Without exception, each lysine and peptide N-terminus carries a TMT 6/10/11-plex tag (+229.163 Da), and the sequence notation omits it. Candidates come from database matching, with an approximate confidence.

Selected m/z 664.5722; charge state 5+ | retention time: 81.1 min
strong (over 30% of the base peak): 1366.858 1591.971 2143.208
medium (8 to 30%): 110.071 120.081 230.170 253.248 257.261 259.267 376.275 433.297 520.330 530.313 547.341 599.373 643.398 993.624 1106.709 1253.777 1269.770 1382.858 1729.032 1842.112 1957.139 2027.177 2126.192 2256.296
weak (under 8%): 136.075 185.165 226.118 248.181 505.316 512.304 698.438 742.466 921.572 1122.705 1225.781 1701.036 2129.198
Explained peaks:
599.37: b5
698.44: b6
110.07: immonium H
120.08: immonium F
230.17: whole tag
Top hit: ALGGAVATSSLLGVPLGHNSSFLQGPAFAPPR, possible
Precursor neutral mass: 3317.825 Da

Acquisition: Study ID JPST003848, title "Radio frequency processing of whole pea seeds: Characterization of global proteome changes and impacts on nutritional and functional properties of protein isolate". Biological source: Lathyrus oleraceus subsp. oleraceus. The sample: material: seed protein isolate. Protease used: trypsin. Spectra from Q Exactive.